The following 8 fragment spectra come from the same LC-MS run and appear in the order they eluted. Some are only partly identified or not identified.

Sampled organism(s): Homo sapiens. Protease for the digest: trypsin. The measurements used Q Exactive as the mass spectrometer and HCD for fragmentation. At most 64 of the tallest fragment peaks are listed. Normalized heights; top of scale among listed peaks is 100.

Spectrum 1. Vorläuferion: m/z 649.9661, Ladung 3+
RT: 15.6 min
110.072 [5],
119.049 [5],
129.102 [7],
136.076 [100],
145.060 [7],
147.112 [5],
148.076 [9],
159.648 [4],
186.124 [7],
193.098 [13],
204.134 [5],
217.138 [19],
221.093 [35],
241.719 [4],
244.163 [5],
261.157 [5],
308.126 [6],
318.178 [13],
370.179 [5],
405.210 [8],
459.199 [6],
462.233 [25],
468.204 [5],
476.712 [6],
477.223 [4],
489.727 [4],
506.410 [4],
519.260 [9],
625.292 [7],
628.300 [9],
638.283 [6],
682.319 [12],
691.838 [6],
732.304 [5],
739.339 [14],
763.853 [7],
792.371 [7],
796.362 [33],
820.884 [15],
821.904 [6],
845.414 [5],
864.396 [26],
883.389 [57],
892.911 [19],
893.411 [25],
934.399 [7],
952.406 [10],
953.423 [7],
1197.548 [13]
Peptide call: YGSGGGSK[Carbamidomethyl]GGSISGGGYGSGGGK, 75%
Ions assigned: {"147.112": "y1+", "204.134": "y2+", "261.157": "y3+", "318.178": "y4+", "405.210": "y5+", "462.233": "y6+", "625.292": "y7+", "682.319": "y8+", "739.339": "y9+", "370.179": "y9++", "796.362": "y10+", "883.389": "y11+", "1197.548": "y15+", "691.838": "y16++", "763.853": "y18++", "792.371": "y19++", "820.884": "y20++", "864.396": "y21++", "892.911": "y22++", "221.093": "b2+", "308.126": "b3+", "952.406": "b11+", "476.712": "b11++", "129.102": "y1-H2O+", "186.124": "y2-H2O+", "489.727": "y12-H2O++", "934.399": "b11-H2O+", "468.204": "b11-NH3++", "193.098": "a2+", "145.060": "int(GS)", "136.076": "imm Y", "893.411": "y22++ M+1"}

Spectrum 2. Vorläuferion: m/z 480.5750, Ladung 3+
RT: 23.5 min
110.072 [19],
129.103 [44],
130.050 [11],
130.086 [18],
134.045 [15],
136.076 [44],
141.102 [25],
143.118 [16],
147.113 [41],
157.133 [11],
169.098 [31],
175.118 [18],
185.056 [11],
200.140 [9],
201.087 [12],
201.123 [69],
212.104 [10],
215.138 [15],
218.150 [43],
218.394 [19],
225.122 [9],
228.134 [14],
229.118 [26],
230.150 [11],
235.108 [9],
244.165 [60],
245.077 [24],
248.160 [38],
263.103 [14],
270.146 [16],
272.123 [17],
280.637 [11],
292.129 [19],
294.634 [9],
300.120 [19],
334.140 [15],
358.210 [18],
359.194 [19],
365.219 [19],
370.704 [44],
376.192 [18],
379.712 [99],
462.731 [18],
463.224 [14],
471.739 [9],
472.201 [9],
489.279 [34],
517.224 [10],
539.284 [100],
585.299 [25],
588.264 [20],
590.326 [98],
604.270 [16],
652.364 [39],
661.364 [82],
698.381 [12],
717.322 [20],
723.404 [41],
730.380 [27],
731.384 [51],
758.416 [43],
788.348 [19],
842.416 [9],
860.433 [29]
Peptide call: [Carbamidomethyl]-SKDEAEALYQTK, 20%; SK[Carbamidomethyl]DEAEALYQTK, 20%; SKDE[Carbamidomethyl]AEALYQTK, 20%; SKD[Carbamidomethyl]EAEALYQTK, 15%
These differ only in where the modification sits.
Ions assigned (top candidate): {"147.113": "y1+", "248.160": "y2+", "539.284": "y4+", "270.146": "y4++", "652.364": "y5+", "723.404": "y6+", "517.224": "b4+", "588.264": "b5+", "294.634": "b5++", "788.348": "b7+", "129.103": "y1-H2O+", "130.086": "y1-NH3+", "230.150": "y2-H2O+", "358.210": "y3-H2O+", "359.194": "y3-NH3+", "272.123": "int(AEA)", "136.076": "imm Y"}

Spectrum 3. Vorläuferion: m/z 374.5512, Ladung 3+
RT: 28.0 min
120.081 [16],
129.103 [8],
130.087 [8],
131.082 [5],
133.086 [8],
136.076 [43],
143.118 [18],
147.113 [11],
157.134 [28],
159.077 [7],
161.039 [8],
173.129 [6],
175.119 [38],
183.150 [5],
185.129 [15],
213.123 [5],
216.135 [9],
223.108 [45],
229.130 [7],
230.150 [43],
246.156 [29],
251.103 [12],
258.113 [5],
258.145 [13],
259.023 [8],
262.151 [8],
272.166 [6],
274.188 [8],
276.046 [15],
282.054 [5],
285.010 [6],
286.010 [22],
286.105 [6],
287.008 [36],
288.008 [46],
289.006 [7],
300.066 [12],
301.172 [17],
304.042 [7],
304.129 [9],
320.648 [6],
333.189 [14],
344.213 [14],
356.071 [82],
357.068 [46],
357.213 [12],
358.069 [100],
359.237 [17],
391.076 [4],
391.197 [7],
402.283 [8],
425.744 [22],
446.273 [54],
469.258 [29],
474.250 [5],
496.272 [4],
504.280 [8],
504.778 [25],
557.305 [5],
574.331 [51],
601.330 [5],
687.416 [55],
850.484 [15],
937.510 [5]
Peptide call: LASYLD[Carbamidomethyl]KVR, 70%
Ions assigned: {"175.119": "y1+", "274.188": "y2+", "402.283": "y3+", "574.331": "y4+", "687.416": "y5+", "344.213": "y5++", "850.484": "y6+", "425.744": "y6++", "937.510": "y7+", "469.258": "y7++", "504.778": "y8++", "185.129": "b2+", "557.305": "y4-NH3+", "157.134": "a2+", "136.076": "imm Y"}

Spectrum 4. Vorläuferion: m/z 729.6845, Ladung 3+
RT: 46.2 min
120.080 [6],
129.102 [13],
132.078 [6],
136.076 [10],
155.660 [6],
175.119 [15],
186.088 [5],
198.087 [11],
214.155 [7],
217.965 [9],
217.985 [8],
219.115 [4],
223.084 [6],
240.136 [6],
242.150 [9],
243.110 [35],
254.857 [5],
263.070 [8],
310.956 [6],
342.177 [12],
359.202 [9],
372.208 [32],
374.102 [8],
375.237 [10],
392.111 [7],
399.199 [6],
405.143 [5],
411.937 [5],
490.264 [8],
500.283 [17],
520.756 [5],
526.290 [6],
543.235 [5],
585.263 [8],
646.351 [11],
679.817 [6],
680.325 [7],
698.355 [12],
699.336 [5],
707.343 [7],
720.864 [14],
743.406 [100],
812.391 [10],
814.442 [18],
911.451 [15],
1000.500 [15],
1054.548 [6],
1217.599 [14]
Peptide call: [Carbamidomethyl]-GQVGGEINVEM[Oxidation]DAAPGVDLSR, 70%
Ions assigned: {"175.119": "y1+", "375.237": "y3+", "490.264": "y4+", "646.351": "y6+", "743.406": "y7+", "372.208": "y7++", "814.442": "y8+", "1000.500": "y10+", "243.110": "b2+", "342.177": "b3+", "399.199": "b4+", "585.263": "b6+", "698.355": "b7+", "812.391": "b8+", "911.451": "b9+", "679.817": "y13-NH3++", "240.136": "int(AAP)", "263.070": "int(M[Oxidation]D)", "374.102": "int(EM[Oxidation]D-H2O)", "392.111": "int(EM[Oxidation]D)", "405.143": "int(M[Oxidation]DAA)"}

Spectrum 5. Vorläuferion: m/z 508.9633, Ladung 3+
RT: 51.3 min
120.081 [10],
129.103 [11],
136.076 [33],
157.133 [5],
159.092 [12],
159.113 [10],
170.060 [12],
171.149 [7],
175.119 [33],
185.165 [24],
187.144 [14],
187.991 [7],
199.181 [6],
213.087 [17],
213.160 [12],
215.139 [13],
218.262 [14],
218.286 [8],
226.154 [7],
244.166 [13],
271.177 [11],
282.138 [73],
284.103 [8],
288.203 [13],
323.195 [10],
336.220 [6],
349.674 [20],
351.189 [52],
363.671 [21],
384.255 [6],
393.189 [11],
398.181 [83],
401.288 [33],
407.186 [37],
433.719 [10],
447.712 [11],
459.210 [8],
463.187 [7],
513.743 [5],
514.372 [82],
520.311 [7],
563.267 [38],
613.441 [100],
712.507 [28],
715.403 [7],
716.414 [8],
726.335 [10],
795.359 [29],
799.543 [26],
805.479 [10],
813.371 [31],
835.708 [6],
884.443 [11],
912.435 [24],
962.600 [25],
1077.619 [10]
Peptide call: [Carbamidomethyl]-RHPDYSVVLLLR, 65%; RH[Carbamidomethyl]PDYSVVLLLR, 10%
These differ only in where the modification sits.
Ions assigned (top candidate): {"175.119": "y1+", "288.203": "y2+", "401.288": "y3+", "514.372": "y4+", "613.441": "y5+", "712.507": "y6+", "799.543": "y7+", "962.600": "y8+", "1077.619": "y9+", "351.189": "b2+", "563.267": "b4+", "282.138": "b4++", "726.335": "b5+", "363.671": "b5++", "813.371": "b6+", "407.186": "b6++", "912.435": "b7+", "271.177": "y2-NH3+", "795.359": "b6-H2O+", "398.181": "b6-H2O++", "447.712": "b7-H2O++", "323.195": "a2+", "884.443": "a7+", "185.165": "int(VL-CO)", "213.087": "int(PD)", "213.160": "int(VL)", "136.076": "imm Y"}

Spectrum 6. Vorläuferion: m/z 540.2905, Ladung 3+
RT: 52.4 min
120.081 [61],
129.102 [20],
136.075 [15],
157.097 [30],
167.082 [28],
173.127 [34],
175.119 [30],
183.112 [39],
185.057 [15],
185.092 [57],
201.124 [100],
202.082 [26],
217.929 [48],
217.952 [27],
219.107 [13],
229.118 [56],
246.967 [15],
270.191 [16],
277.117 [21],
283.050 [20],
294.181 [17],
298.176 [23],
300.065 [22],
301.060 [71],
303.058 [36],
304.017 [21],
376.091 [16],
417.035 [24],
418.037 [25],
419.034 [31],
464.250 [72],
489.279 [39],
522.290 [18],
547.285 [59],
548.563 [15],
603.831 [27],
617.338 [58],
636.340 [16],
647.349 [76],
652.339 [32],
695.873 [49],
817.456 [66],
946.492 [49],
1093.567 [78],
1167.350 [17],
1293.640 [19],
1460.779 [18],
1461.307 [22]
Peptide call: LDPSIFESLQK[Carbamidomethyl]ER, 40%; LDPSIFESLQKE[Carbamidomethyl]R, 30%
These differ only in where the modification sits.
Ions assigned (top candidate): {"175.119": "y1+", "489.279": "y3+", "617.338": "y4+", "817.456": "y6+", "946.492": "y7+", "1093.567": "y8+", "547.285": "y8++", "603.831": "y9++", "647.349": "y10++", "695.873": "y11++", "464.250": "y11+++", "229.118": "b2+", "201.124": "a2+", "298.176": "a3+", "157.097": "int(PS-CO)", "167.082": "int(PS-H2O)", "185.092": "int(PS)", "277.117": "int(FE)", "120.081": "imm F"}

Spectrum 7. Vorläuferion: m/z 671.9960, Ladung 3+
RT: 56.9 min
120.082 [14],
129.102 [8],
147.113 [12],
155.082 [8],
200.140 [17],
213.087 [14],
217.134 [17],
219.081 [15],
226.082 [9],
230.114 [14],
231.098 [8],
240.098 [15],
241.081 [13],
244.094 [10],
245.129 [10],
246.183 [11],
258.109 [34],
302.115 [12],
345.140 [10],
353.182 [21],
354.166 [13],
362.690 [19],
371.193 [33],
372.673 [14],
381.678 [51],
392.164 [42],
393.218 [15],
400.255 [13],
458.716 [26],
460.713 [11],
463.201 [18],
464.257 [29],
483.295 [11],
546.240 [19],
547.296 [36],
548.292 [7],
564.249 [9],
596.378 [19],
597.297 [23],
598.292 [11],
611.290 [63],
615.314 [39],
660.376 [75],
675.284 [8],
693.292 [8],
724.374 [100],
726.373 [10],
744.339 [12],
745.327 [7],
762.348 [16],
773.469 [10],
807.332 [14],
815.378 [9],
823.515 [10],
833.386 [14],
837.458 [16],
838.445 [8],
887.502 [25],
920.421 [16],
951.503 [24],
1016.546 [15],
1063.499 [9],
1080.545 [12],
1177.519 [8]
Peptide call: QELPFM[Oxidation]ATENIIM[Dioxidation]AMVK, 45%; QELPFM[Oxidation]ATENIIMAM[Dioxidation]VK, 40%
These differ only in where the modification sits.
Ions assigned (top candidate): {"147.113": "y1+", "246.183": "y2+", "611.290": "y5+", "724.374": "y6+", "362.690": "y6++", "837.458": "y7+", "951.503": "y8+", "1080.545": "y9+", "258.109": "b2+", "371.193": "b3+", "615.314": "b5+", "762.348": "b6+", "833.386": "b7+", "1177.519": "b10+", "129.102": "y1-H2O+", "240.098": "b2-H2O+", "241.081": "b2-NH3+", "353.182": "b3-H2O+", "354.166": "b3-NH3+", "598.292": "b5-NH3+", "744.339": "b6-H2O+", "745.327": "b6-NH3+", "815.378": "b7-H2O+", "230.114": "a2+", "213.087": "int(TE-H2O)", "217.134": "int(PF-CO)", "219.081": "int(M[Oxidation]A)", "226.082": "int(EN-H2O)", "231.098": "int(TE)", "244.094": "int(EN)", "245.129": "int(PF)", "345.140": "int(TEN)", "392.164": "int(PFM[Oxidation])", "463.201": "int(PFM[Oxidation]A)", "564.249": "int(PFM[Oxidation]AT)", "693.292": "int(PFM[Oxidation]ATE)", "120.082": "imm F"}

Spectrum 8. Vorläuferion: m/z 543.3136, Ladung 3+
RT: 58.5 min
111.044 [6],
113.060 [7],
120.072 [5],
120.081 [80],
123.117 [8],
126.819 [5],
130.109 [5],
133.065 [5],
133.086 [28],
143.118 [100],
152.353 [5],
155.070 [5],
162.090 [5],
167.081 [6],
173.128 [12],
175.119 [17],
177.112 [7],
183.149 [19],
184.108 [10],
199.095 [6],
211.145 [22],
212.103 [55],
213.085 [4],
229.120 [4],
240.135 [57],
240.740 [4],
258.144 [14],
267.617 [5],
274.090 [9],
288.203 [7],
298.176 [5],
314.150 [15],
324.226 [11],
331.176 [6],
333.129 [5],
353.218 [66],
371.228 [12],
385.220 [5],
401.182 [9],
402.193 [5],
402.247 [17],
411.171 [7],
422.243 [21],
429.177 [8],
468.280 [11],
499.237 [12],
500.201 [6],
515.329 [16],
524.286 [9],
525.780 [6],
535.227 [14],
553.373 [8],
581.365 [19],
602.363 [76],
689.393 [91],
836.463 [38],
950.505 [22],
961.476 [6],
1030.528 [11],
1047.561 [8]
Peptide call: [Carbamidomethyl]-ISLPLPNFSSLNLR, 75%
Ions assigned: {"175.119": "y1+", "288.203": "y2+", "402.247": "y3+", "515.329": "y4+", "602.363": "y5+", "689.393": "y6+", "836.463": "y7+", "950.505": "y8+", "1047.561": "y9+", "524.286": "y9++", "258.144": "b2+", "371.228": "b3+", "468.280": "b4+", "581.365": "b5+", "385.220": "y3-NH3+", "1030.528": "y9-NH3+", "240.135": "b2-H2O+", "353.218": "b3-H2O+", "143.118": "a1+", "553.373": "a5+", "183.149": "int(LP-CO)", "184.108": "int(PN-CO)", "211.145": "int(LP)", "212.103": "int(PN)", "298.176": "int(SLP)", "324.226": "int(LPL)", "120.081": "imm F"}